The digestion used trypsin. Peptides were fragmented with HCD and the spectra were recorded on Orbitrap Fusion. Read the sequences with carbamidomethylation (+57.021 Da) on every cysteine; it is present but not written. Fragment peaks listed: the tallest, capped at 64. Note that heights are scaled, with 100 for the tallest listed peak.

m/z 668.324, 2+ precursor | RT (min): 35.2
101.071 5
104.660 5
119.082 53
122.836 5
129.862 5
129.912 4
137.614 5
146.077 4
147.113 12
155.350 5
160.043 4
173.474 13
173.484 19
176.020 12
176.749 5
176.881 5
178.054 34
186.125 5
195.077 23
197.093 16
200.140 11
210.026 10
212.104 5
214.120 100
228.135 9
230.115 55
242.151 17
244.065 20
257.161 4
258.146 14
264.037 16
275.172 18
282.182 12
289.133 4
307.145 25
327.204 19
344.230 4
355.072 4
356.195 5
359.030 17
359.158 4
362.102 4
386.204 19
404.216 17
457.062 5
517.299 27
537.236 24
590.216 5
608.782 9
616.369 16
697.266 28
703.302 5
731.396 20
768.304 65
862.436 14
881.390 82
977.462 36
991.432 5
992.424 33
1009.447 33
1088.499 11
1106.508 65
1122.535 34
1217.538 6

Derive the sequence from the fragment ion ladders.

The 2+ precursor ion, m/z 668.324, has neutral mass 1334.633 Da.

y ions read from the C-terminal end; the starting point is water plus a proton (19.018):
y1 147.113: +128.095 = K
y2 307.145: +160.032 = C(+57.02)
y4 537.236: +230.091 = a gap (could be E + T, or M + V, in either order)
y5 697.266: +160.030 = C(+57.02)
y6 768.304: +71.038 = A
y7 881.390: +113.086 = L/I
y8 1009.447: +128.057 = Q
y9 1122.535: +113.088 = L/I
Gap from the last y ion to MH+: 213.11 = a gap (could be G + R, or N + V, in either order)

With a proton (1.007) as the starting point, the b ladder from the N-terminus reads:
b2 214.120: +213.113 = a gap (could be G + R, or N + V, in either order)
b3 327.204: +113.084 = L/I

Result: {213.113}LQLAC{230.091}CK, incomplete where a mass is shown. Mass does not tell L from I, so L stands for either.

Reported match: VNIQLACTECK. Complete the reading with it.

213.113 Da is VN, whose residues add up to 213.111.
230.091 Da is TE, whose residues add up to 230.090.
Peptide mass: 1334.632 Da (calculated).

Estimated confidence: very strong
Marked peaks: 101.071 immonium Q | 147.113 y1 | 186.125 a2 | 197.093 b2-17 | 200.140 int NI-28 | 214.120 b2 | 228.135 int NI | 242.151 int IQ | 289.133 y2-18 | 307.145 y2 | 327.204 b3 | 356.195 int NIQ | 537.236 y4 | 697.266 y5 | 768.304 y6 | 881.390 y7 | 991.432 y8-18 | 992.424 y8-17 | 1009.447 y8 | 1122.535 y9
Likely also present: TQEDMDVLEQK [z=2] - 230.115 b2 | 275.172 y2 | 359.158 b3 | 404.216 y3 | 517.299 y4 | 616.369 y5 | 731.396 y6 | 862.436 y7 | 977.462 y8 | 1106.508 y9